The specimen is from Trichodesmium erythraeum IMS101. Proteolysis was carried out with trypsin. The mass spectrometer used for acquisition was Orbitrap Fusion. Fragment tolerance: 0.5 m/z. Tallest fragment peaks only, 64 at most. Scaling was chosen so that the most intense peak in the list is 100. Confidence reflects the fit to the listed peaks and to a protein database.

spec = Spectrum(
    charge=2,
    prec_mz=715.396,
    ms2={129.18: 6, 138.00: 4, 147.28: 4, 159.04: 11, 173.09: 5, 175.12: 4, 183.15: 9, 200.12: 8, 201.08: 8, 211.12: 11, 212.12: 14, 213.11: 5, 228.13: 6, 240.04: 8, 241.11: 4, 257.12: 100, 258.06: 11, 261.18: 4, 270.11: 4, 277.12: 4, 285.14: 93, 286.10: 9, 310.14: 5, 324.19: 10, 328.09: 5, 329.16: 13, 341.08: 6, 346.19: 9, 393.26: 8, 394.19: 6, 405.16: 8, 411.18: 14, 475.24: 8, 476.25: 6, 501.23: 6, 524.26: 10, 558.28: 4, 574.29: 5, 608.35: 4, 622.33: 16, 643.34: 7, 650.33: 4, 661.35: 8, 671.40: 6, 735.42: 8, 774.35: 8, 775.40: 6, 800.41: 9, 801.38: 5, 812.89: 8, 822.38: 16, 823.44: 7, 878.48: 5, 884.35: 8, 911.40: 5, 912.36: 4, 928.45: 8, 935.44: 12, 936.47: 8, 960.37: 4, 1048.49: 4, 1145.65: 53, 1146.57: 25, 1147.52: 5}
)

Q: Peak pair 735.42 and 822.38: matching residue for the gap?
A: They sit 86.96 apart, and that matches serine (S) (residue mass 87.03).

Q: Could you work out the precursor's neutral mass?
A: 1428.777 Da, i.e. (m/z − 1.00728) × 2.

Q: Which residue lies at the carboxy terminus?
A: Lysine, i.e. K.

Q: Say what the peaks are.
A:
257.12 a2
285.14 b2
1145.65 y10
1146.57 y10 13C
822.38 y7
622.33 y5
329.16 y3-NH3
935.44 y8
346.19 y3
201.08 y2-NH3
200.12 y2-H2O
475.24 y4
735.42 y6
936.47 y8 13C
823.44 y7 13C
129.18 y1-H2O
328.09 y3-H2O
608.35 b5

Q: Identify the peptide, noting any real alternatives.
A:
1. HFPILSLFEQAK | 0.99

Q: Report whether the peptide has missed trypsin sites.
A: There are none.

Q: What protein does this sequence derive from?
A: Phosphoglycerate mutase (Tery_2181, Q113B2), residues 131 to 142.